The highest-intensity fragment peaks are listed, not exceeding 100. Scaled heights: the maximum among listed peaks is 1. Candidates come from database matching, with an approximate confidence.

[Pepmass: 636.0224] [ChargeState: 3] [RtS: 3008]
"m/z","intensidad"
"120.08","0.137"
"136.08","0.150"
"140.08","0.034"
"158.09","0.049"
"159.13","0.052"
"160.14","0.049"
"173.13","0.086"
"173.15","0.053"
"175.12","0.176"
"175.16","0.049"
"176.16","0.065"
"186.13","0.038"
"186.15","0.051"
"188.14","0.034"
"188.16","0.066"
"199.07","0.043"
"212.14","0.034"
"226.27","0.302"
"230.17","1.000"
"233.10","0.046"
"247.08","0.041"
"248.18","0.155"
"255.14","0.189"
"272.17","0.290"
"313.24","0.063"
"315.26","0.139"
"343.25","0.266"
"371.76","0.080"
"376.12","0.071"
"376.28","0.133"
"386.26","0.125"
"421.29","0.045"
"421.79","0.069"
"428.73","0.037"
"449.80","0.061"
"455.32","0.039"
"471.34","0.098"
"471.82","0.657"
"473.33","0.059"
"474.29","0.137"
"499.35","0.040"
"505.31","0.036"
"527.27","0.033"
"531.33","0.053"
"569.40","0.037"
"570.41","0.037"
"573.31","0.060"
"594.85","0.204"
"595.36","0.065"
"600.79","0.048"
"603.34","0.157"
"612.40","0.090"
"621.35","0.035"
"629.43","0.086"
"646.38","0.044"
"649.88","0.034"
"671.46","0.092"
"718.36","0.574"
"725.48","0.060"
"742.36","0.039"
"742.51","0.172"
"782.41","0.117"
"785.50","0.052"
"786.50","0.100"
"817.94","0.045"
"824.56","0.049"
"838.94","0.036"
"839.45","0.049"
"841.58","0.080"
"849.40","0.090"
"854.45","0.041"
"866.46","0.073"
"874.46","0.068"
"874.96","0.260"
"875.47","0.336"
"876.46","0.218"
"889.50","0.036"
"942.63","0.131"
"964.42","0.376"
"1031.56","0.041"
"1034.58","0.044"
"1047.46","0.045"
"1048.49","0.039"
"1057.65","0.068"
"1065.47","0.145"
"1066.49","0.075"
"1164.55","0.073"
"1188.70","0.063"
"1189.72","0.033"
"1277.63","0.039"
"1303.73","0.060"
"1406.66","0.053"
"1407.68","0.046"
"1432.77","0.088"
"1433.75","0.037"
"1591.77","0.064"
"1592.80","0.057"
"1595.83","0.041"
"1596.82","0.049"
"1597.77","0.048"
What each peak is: 175.12: y1 | 272.17: y2 | 629.43: y3 | 742.51: y4 | 371.76: y4++ | 841.58: y5 | 421.29: y5++ | 942.63: y6 | 471.82: y6++ | 1057.65: y7 | 1188.70: y8 | 594.85: y8++ | 1303.73: y9 | 1432.77: y10 | 782.41: y11++ | 343.25: b1 | 474.29: b2 | 603.34: b3 | 718.36: b4 | 849.40: b5 | 964.42: b6 | 1065.47: b7 | 1164.55: b8 | 1277.63: b9 | 817.94: b10++ | 158.09: y1-NH3 | 255.14: y2-NH3 | 612.40: y3-NH3 | 725.48: y4-NH3 | 824.56: y5-NH3 | 1047.46: b7-H2O | 315.26: a1 | 247.08: internal DM | 376.12: internal MED | 570.41: internal VIK(tmt) | 230.17: tag ion
Sequence: (tmt)-LMEDMDTVIK(tmt)PR
Match probability: 0.99
Mods: a TMT 6/10/11-plex tag on the N-terminus and a TMT 6/10/11-plex tag on K10; Monoisotopic mass: 1905.0469 Da; Bonds covered: 11 of 11; Neutral mass: 1905.045 Da

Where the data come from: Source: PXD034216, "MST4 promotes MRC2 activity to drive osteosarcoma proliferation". Sample organism: Homo sapiens. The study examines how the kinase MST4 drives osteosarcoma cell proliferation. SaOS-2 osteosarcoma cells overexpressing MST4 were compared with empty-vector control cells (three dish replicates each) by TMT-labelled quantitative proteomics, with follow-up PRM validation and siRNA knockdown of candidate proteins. Recorded for this sample: strain: SaOS-2; material: osteosarcoma cells; tmt mix: MST4 overexpression and empty vector control, three replicates each. Digestion enzyme: trypsin. Instrument and fragmentation method: Orbitrap Fusion, HCD.